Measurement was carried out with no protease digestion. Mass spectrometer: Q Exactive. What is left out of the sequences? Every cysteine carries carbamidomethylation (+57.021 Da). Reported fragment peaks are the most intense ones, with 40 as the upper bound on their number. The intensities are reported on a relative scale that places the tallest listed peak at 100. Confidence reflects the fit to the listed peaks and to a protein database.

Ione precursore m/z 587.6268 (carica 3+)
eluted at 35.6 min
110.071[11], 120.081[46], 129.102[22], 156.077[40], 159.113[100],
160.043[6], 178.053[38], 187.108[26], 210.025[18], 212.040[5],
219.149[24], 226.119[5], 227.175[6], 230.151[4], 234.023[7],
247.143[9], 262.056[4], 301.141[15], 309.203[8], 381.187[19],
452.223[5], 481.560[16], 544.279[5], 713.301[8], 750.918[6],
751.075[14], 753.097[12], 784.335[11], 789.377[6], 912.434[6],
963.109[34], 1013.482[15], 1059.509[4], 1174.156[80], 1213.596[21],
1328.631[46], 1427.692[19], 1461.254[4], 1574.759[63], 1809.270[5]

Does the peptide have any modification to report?
Negative.

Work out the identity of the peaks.
Imm-H = 110.071 | Imm-F = 120.081 | y1+ = 156.077 | a2+ = 159.113 | b2+ = 187.108 | internal-VF-CO = 219.149 | internal-PQ = 226.119 | internal-TK = 230.151 | internal-VF = 247.143 | y3+ = 381.187 | y4+ = 452.223 | y6+ = 713.301 | y7+ = 784.335 | y8+ = 912.434 | y9+ = 1013.482 | y11+ = 1213.596 | y12+ = 1328.631 | y13+ = 1427.692 | y14+ = 1574.759

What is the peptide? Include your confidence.
SVFVDSLTKATCAPQH (very high)

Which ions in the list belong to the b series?
b2.

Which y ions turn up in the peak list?
y1, y3, y4, y6, y7, y8, y9, y11, y12, y13 and y14.